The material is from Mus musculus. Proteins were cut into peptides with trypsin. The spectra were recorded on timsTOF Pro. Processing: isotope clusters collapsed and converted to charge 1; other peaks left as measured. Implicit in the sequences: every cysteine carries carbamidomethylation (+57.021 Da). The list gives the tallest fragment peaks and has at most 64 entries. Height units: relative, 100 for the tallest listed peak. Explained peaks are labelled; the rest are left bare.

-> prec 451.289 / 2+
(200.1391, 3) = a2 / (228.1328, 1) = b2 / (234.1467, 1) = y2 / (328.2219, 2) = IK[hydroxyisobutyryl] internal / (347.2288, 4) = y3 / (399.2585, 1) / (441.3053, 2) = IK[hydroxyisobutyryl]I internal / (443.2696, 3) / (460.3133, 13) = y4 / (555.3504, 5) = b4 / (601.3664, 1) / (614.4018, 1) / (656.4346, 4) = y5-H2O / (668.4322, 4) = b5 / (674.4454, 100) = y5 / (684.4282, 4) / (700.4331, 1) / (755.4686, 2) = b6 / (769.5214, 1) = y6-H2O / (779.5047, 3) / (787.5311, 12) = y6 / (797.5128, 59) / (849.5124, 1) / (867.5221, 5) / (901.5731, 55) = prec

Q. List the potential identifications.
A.
* NIK[hydroxyisobutyryl]IISK 0.90

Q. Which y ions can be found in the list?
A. y2, y3, y4, y5 and y6.

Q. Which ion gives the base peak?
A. m/z 674.4454 corresponds to y5, i.e. the last 5 residues (KIISK), charge 1+.

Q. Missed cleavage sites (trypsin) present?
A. Missed cleavages: none.

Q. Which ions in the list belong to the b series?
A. b2, b4, b5 and b6.